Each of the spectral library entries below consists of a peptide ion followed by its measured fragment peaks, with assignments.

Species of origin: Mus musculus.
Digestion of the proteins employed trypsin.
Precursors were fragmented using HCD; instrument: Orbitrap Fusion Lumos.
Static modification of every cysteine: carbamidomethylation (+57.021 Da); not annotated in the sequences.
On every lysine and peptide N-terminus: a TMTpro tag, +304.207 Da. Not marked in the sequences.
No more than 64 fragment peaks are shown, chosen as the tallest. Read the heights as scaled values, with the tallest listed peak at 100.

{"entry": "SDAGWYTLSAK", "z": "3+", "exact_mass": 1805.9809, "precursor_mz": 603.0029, "msms": [[136.076,65,"imm Y"],[150.099,9],[159.092,59,"imm W"],[169.133,7],[174.108,17],[175.119,17],[178.261,16],[183.149,29],[187.087,9],[187.144,13],[192.131,7],[197.129,7],[201.123,11],[211.144,15],[215.139,8],[216.098,14],[226.082,21],[230.170,18],[244.093,24,"internal DAG"],[247.108,18],[265.119,8],[305.214,22,"cleaved tag"],[328.114,26],[332.188,13],[345.141,19],[350.200,10],[388.289,15],[411.209,12],[419.257,70],[451.320,65,"y1"],[503.294,14],[507.274,15,"b2"],[514.299,15],[522.358,46,"y2"],[543.816,9],[552.821,93],[578.310,18,"b3"],[585.336,18],[609.390,84,"y3"],[631.340,11],[632.344,12],[635.333,95,"b4"],[684.404,25],[718.427,9],[718.924,16],[722.473,14,"y4"],[746.364,79],[747.368,100],[755.442,46],[786.334,11],[793.416,28,"a5"],[821.412,85,"b5"],[823.521,10,"y5"],[855.417,7],[856.491,16],[859.449,10],[860.451,20],[931.533,26],[943.489,9],[961.500,8],[984.472,14,"b6"],[1005.580,22],[1067.512,21,"b7-H2O"],[1085.524,7,"b7"]]}
Assignment confidence: confident

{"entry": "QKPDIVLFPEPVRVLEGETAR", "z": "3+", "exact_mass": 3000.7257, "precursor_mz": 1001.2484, "msms": [[100.571,2],[104.570,3],[105.739,3],[110.071,3],[118.876,3],[120.081,3,"imm F"],[142.294,3],[158.964,5],[175.119,15,"y1"],[178.261,100],[179.231,4],[219.525,4],[230.170,7],[232.177,8],[290.184,4],[305.215,11,"cleaved tag"],[317.445,4],[347.204,7,"y3"],[433.274,8,"b1"],[445.698,4],[451.323,6],[533.268,17,"y5"],[539.331,9,"b4^2"],[580.965,4],[596.368,5],[613.847,8,"y11^2"],[645.408,5,"b6^2"],[701.951,14,"b7^2"],[708.428,4],[722.276,6],[727.396,6],[775.486,5,"b8^2"],[865.574,5,"b2"],[874.447,4],[907.323,5],[918.521,6],[963.044,11,"y17^2"],[963.549,24,"y17^2 iso1"],[977.898,5],[1027.575,5],[1069.090,6,"y19^2"],[1069.587,18],[1206.667,5],[1227.683,5],[1413.797,9],[1421.275,5],[1421.804,24],[1435.746,6,"y13-NH3"]]}
Assignment confidence: confident

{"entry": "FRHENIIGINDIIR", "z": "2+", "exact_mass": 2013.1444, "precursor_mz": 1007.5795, "msms": [[101.743,2],[101.997,2],[102.400,2],[105.581,3],[107.672,2],[109.614,3],[111.568,3],[111.952,4],[111.956,5],[113.385,2],[114.825,3],[114.936,3],[155.277,3],[161.018,4],[175.119,30,"y1"],[178.253,11],[178.263,100],[201.314,3],[207.681,3],[229.982,5],[230.169,4],[308.725,5],[329.167,6],[348.256,6],[401.287,29,"y3"],[515.316,6],[573.712,5],[607.850,8,"b7^2"],[608.386,7,"b2"],[636.362,8,"b8^2"],[700.583,5],[701.488,5],[717.455,4,"a3"],[749.931,7,"b10^2"],[807.439,30,"b11^2"],[874.481,8,"b4"],[877.851,5],[998.576,9,"precursor-H2O^2"],[999.066,41,"precursor-NH3^2"],[1082.537,5],[1140.670,9,"y10"],[1271.730,7,"b8"],[1406.774,10,"y12"],[1613.868,16,"b11"],[1840.023,6,"b13"]]}
Assignment confidence: confident

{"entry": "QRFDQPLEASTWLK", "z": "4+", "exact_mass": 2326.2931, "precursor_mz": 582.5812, "msms": [[110.071,13],[120.081,8,"imm F"],[136.076,9],[149.110,5],[149.119,4],[149.128,7],[149.137,11],[149.147,24],[149.157,13],[149.166,10],[149.175,5],[159.092,45,"imm W"],[175.119,5],[178.255,8],[178.265,12],[183.149,6],[223.108,10],[230.170,31],[232.177,6],[242.114,7],[251.104,8],[305.214,18,"cleaved tag"],[322.139,5],[376.251,5],[388.289,10],[418.299,8],[426.239,6,"b4^2"],[450.317,5],[451.320,100,"y1"],[469.281,4],[480.776,12],[490.268,13,"b5^2"],[554.326,5],[564.356,10],[564.406,29,"y2"],[565.312,5],[572.820,5],[573.320,7],[595.336,9,"b7^2"],[598.389,11],[620.375,6],[629.362,5],[640.383,4],[659.859,29,"b8^2"],[691.411,13],[695.374,18,"b9^2"],[696.403,15],[702.368,4],[703.370,5],[723.428,5],[724.089,5],[729.888,17,"b10-H2O^2"],[738.893,14,"b10^2"],[758.401,5],[771.409,9],[775.418,5],[780.407,18,"b11-H2O^2"],[789.421,7,"b11^2"],[804.494,4],[809.531,8],[819.467,4],[848.469,6],[851.465,6,"b4"],[938.489,7]]}
Assignment confidence: confident

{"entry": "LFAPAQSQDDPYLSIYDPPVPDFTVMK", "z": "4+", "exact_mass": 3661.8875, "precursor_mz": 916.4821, "msms": [[115.599,5],[119.088,7],[136.075,11,"imm Y"],[137.748,7],[140.329,9],[146.956,7],[149.068,6],[149.102,9],[149.111,8],[149.120,14],[149.129,25],[149.137,35],[149.148,80],[149.158,40],[149.167,31],[149.176,18],[149.184,11],[149.193,10],[149.245,8],[151.100,7],[151.479,6],[152.298,7],[158.964,26],[172.110,7],[178.256,35],[178.266,41],[195.112,12,"internal PP"],[213.087,17,"internal DP"],[216.099,9,"internal QS"],[233.128,21,"internal PY-CO"],[258.110,8],[261.124,23,"internal PY"],[294.181,39,"internal PPV"],[297.156,12,"internal PAQ"],[337.195,9],[367.232,13],[418.300,19,"b1"],[443.229,13],[451.320,50,"y1"],[506.264,9,"internal PPVPD"],[511.261,9],[565.367,45,"b2"],[582.361,72,"y2"],[636.404,100,"b3"],[636.460,14],[681.428,11,"y3"],[695.090,10],[706.136,10],[717.903,36,"y10^2"],[782.477,13,"y4"],[804.494,21,"b5"],[839.352,11],[907.861,12],[929.536,9,"y5"],[932.551,28,"b6"],[1002.592,10],[1141.627,34,"y7"],[1337.749,10,"y9"],[1377.696,24,"b10"]]}
Assignment confidence: confident

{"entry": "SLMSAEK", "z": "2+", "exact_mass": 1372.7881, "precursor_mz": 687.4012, "msms": [[173.149,4],[175.118,7],[178.053,7],[178.255,9],[178.265,11],[184.073,4],[210.025,11],[230.171,32],[232.177,11],[239.094,5],[248.193,4],[255.144,8],[305.215,20,"cleaved tag"],[312.167,4],[323.224,7],[351.715,4],[356.070,4],[358.068,4],[359.028,5],[360.027,6],[361.026,9],[364.251,4,"a1"],[388.287,7],[392.246,27,"b1"],[414.279,7],[430.241,16],[442.272,12],[451.320,35,"y1"],[477.334,7,"a2"],[487.319,5,"b2-H2O"],[505.331,20,"b2"],[580.362,19,"y2"],[589.344,9],[608.377,4,"a3"],[636.371,30,"b3"],[651.400,14,"y3"],[678.398,15,"precursor-H2O^2"],[702.424,7],[723.405,19,"b4"],[738.432,31,"y4"],[766.444,4,"a5"],[785.453,5],[794.439,15,"b5"],[815.513,6],[869.473,17,"y5"],[895.487,5,"a6"],[923.482,31,"b6"],[932.517,16],[941.494,8],[952.046,4],[982.560,13,"y6"],[1069.585,18],[1142.625,7],[1144.630,17],[1195.646,8],[1196.639,9],[1198.652,7],[1201.653,11],[1213.658,96],[1216.668,51],[1217.670,70],[1219.675,100],[1242.652,4],[1245.668,4]]}
Assignment confidence: confident